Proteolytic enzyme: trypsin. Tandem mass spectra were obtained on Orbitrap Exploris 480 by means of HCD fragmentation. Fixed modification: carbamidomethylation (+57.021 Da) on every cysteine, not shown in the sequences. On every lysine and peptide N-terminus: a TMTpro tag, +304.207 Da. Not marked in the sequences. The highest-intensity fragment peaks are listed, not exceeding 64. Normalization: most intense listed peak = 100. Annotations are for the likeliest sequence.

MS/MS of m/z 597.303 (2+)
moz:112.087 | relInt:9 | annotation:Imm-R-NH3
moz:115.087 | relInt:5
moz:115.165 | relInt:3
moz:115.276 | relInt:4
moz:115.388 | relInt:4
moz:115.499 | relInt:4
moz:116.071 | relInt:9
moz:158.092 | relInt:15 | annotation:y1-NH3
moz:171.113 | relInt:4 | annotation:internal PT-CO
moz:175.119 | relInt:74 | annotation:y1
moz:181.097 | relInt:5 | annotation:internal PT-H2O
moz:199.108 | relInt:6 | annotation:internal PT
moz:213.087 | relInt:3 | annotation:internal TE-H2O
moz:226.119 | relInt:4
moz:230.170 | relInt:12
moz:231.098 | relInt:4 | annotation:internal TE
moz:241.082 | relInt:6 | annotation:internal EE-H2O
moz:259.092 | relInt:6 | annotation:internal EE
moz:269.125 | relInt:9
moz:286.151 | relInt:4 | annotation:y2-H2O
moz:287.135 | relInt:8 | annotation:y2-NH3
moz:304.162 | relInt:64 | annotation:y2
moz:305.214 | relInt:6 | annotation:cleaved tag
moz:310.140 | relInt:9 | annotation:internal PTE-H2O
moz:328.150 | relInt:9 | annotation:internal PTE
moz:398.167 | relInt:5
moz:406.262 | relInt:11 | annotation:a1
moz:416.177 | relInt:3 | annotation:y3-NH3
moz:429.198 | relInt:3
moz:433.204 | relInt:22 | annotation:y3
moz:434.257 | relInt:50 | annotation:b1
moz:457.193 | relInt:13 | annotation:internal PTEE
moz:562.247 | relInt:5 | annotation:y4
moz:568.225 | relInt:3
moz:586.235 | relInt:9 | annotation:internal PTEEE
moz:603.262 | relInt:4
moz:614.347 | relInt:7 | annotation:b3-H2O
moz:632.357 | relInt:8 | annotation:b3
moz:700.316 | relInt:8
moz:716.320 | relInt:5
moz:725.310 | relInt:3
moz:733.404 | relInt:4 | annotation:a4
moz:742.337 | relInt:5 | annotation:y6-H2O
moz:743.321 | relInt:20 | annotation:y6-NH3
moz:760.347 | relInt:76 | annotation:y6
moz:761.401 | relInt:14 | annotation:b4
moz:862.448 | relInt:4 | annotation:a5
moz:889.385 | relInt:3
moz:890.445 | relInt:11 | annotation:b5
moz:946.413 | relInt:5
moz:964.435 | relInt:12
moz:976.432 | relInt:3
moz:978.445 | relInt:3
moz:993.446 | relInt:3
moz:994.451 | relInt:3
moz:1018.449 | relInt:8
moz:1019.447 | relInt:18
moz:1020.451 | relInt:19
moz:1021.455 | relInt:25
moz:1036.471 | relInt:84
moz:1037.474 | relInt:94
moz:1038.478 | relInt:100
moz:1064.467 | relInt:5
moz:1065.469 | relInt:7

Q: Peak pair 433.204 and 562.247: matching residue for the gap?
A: Delta = 129.043; match: glutamate (E) (residue mass 129.043).

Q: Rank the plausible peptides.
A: EPTEEER (near certain)

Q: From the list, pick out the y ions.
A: y1, y2, y3, y4 and y6.

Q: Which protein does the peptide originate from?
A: Eukaryotic translation initiation factor 4H (EIF4H, Q15056), residues 199 to 205.